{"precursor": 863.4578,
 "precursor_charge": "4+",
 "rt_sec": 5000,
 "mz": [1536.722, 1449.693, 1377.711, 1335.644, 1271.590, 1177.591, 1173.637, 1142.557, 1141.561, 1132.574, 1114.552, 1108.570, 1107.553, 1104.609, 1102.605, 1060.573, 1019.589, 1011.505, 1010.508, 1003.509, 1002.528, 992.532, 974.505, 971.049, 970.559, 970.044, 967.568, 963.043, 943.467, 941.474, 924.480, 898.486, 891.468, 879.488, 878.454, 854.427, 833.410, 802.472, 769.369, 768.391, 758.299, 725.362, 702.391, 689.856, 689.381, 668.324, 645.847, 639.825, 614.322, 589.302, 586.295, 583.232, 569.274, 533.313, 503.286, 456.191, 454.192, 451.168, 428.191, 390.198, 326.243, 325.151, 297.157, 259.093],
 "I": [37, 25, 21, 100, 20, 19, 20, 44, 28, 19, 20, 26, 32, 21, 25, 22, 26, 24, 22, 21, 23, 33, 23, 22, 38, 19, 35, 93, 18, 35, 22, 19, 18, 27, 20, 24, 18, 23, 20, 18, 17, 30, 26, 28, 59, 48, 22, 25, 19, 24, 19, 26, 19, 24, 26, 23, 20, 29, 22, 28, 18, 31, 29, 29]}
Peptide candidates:
#1 TVSSNLLQHSPNVIIIVVSNPMDTMTYLVHK | fairly confident
Molecular formula: C153H252N40O46S2
Calculated monoisotopic mass: 3449.8051 Da
Bond coverage: 9 of 30
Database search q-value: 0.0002
Observed mass: 3449.802 Da
Stretches of unproven order: T1-N12, I16-V18, P21-M22, M25-K31
Ion assignments: 326.243 VII internal | 639.825 b12++ | 668.324 y11++ | 891.468 y7 | 924.480 y16++ | 974.505 y8-H2O | 992.532 y8 | 1107.553 y9 | 1335.644 y11 | 1377.711 b13 | 1449.693 y12 | 1536.722 y13

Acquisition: The sample comes from Maribacter sp. MAR_2009_72. Conditions of this sample: strain: MAR_2009_72 (DSM 29384); material: cells; medium: HaHa_100V with 0.3 g/L casamino acids; treatment: galactose; dose: 2 g/L; time: harvest at OD600 0.25. Proteins were cut into peptides with trypsin. Instrument used: Q Exactive HF. Fragmentation used: HCD.